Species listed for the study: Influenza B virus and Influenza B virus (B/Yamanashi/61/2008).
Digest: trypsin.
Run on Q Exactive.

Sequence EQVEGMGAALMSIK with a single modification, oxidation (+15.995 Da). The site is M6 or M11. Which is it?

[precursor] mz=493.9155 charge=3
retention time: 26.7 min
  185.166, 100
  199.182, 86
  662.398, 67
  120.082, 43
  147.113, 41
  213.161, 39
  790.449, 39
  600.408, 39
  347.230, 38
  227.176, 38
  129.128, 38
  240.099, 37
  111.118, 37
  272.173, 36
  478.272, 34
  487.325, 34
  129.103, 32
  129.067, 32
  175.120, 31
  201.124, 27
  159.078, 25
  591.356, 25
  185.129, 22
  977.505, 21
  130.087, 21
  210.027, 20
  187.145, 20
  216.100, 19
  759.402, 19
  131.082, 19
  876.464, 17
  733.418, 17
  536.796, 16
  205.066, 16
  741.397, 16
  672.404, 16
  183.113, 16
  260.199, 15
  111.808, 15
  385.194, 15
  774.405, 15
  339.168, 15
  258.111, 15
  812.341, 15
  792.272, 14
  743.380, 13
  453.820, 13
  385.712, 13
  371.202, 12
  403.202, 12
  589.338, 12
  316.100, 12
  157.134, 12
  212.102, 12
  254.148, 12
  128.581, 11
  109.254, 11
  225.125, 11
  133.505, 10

The modification resides on M6; written in full, EQVEGM(+15.99)GAALMSIK. The evidence from y4 at 478.272, y6 at 662.398 and y8 at 790.449 fits M6 and not M11.

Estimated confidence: almost certain, 99%
Annotated peaks: y1 = 147.113, y2 = 260.199, y3 = 347.230, y4 = 478.272, y5 = 591.356, y6 = 662.398, y7 = 733.418, y8 = 790.449, b2 = 258.111, y1-H2O = 129.103, y1-NH3 = 130.087, b2-H2O = 240.099, b3-H2O = 339.168, internal-ALMS = 403.202